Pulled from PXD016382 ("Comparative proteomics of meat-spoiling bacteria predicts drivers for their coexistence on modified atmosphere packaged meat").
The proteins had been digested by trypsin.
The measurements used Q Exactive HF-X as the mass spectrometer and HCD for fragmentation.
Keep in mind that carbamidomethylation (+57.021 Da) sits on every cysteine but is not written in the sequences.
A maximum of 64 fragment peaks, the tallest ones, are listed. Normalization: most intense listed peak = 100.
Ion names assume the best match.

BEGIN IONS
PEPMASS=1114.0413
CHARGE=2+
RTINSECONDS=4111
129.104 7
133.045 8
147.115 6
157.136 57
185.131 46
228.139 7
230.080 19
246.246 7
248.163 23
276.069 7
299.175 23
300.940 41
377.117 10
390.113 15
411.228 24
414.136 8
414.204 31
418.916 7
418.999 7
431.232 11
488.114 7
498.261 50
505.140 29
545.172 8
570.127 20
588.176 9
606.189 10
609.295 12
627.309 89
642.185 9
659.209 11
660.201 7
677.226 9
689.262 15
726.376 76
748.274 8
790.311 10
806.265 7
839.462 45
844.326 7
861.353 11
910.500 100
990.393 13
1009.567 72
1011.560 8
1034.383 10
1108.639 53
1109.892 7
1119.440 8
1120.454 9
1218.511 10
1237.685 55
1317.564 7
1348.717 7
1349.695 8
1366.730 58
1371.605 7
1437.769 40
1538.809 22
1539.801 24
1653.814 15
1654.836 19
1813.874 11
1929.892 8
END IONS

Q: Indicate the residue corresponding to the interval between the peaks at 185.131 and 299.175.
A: Gap 114.044: asparagine (N), residue mass 114.043.

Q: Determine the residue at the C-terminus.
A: Lysine, symbol K.

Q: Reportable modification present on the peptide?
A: Modifications to report: none.

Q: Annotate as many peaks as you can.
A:
147.115,y1+
248.163,y2+
411.228,y3+
498.261,y4+
627.309,y5+
726.376,y6+
839.462,y7+
910.500,y8+
1009.567,y9+
1108.639,y10+
1237.685,y11+
1366.730,y12+
1437.769,y13+
1538.809,y14+
1813.874,y16+
185.131,b2+
299.175,b3+
414.204,b4+
689.262,b6+
790.311,b7+
861.353,b8+
990.393,b9+
1119.440,b10+
1218.511,b11+
1317.564,b12+
129.104,y1-H2O+
609.295,y5-H2O+
1348.717,y12-H2O+
1349.695,y12-NH3+
844.326,b8-NH3+
1371.605,b13-NH3+
157.136,a2+
228.139,int(IN)
230.080,int(ND)
276.069,int(DC)
377.117,int(CDT)
390.113,int(NDC)
505.140,int(NDCD)
133.045,imm C(cam)
1539.801,y14+ 13C

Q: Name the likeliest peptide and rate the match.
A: AINDCDTAEEVVALVESYTK
Estimated probability: 99%

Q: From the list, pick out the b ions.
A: b2, b3, b4, b6, b7, b8, b9, b10, b11 and b12.

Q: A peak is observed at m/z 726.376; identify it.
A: m/z 726.376 is due to y6+, that is, the last 6 residues (VESYTK), charge 1+.

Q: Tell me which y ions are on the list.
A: y1, y2, y3, y4, y5, y6, y7, y8, y9, y10, y11, y12, y13, y14 and y16.

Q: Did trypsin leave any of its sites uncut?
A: Zero.